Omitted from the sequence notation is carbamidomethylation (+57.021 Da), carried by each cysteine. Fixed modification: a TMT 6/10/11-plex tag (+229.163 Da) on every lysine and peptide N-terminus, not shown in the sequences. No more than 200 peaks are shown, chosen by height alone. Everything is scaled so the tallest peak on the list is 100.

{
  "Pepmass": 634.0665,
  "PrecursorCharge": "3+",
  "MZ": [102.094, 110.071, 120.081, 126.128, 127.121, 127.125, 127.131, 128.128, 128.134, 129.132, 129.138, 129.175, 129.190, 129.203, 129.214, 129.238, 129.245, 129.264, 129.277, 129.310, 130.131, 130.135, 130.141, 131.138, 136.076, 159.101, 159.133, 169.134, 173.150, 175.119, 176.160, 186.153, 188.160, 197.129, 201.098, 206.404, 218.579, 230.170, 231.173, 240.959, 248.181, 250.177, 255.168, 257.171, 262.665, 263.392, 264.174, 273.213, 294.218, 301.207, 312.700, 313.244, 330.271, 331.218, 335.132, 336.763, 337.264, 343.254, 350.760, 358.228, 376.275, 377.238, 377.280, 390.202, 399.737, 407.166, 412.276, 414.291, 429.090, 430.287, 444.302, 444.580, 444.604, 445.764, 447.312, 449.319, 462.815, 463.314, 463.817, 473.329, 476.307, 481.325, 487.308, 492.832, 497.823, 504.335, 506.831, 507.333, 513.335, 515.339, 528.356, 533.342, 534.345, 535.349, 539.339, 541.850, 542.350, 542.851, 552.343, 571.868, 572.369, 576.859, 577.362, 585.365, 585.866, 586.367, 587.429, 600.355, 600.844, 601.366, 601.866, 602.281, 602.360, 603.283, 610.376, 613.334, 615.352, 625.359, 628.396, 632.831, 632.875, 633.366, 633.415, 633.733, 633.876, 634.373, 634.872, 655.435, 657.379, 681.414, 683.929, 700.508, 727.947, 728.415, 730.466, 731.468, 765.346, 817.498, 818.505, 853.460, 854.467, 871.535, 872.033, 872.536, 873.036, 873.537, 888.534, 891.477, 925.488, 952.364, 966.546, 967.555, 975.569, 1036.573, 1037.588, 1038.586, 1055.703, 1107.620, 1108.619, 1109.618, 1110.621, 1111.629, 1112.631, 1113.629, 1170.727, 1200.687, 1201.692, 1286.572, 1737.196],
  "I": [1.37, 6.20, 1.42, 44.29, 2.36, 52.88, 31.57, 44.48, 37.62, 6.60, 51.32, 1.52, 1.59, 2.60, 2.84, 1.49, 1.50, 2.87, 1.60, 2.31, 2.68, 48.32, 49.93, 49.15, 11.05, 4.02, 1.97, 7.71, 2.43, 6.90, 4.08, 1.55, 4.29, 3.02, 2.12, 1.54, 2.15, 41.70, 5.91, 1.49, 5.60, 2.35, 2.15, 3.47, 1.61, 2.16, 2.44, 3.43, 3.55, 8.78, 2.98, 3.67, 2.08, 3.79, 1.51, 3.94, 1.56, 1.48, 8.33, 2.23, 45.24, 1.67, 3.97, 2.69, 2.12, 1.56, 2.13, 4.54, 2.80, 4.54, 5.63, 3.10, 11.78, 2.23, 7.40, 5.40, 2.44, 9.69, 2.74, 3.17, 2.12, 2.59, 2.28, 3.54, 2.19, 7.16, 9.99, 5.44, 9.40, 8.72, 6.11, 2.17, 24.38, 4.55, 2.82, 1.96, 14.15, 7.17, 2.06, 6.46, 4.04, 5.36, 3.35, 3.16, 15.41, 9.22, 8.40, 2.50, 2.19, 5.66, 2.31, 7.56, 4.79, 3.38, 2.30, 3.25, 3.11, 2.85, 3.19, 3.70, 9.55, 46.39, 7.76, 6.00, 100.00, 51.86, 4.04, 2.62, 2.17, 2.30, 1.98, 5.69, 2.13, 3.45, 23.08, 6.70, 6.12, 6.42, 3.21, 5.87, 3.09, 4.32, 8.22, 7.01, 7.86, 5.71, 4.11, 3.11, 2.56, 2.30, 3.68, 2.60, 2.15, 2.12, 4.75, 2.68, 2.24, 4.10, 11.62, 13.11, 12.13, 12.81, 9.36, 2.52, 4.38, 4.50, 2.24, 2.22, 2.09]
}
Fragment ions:
  126.128 tag reporter
  127.121 tag reporter
  127.125 tag reporter
  127.131 tag reporter
  128.128 tag reporter
  128.134 tag reporter
  129.132 tag reporter
  129.138 tag reporter
  130.131 tag reporter
  130.135 tag reporter
  130.141 tag reporter
  131.138 tag reporter
  230.170 whole tag
  231.173 whole tag isotope
  294.218 b1^2+
  350.760 b2^2+
  376.275 y1
  377.280 y1 isotope
  430.287 y2-17
  447.312 y2
  463.314 b4^2+
  463.817 b4^2+ isotope
  497.823 b5-18^2+
  506.831 b5^2+
  507.333 b5^2+ isotope
  533.342 b6-18^2+
  534.345 y3
  535.349 y3 isotope
  542.350 b6^2+
  542.851 b6^2+ isotope
  576.859 b7-18^2+
  577.362 b7-18^2+ isotope
  585.866 b7^2+
  586.367 b7^2+ isotope
  587.429 b1
  600.844 y10^2+
  628.396 prec-17^3+
  657.379 y11^2+
  683.929 b9^2+
  700.508 b2
  730.466 y5
  731.468 y5 isotope
  817.498 y6
  818.505 y6 isotope
  888.534 y7
  975.569 y8
  1170.727 b7
  1200.687 y10
  1201.692 y10 isotope
Candidate peptides:
1) KLPQSASPVSAK 99%
Calculated monoisotopic mass: 1899.1762 Da; Mass error: +0.8 ppm; Bond coverage: 9 of 11; Protein's organism: Rattus norvegicus; Measured neutral mass: 1899.178 Da; Order not shown by the fragments: P3-Q4, P8-V9

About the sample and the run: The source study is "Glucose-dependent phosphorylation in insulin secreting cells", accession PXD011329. The sample was obtained from Rattus norvegicus. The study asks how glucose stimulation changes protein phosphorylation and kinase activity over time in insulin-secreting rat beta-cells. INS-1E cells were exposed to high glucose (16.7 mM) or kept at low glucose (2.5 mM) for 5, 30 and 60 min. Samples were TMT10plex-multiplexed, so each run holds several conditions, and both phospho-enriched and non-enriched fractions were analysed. Conditions of this sample: strain: INS-1E; material: cell lysate; medium: Krebs-Ringer bicarbonate HEPES buffer; multiplexed conditions: high glucose 16.7 mM and low glucose 2.5 mM at 5, 30 and 60 min. Digestion was done with trypsin. Spectra from LTQ Orbitrap Elite.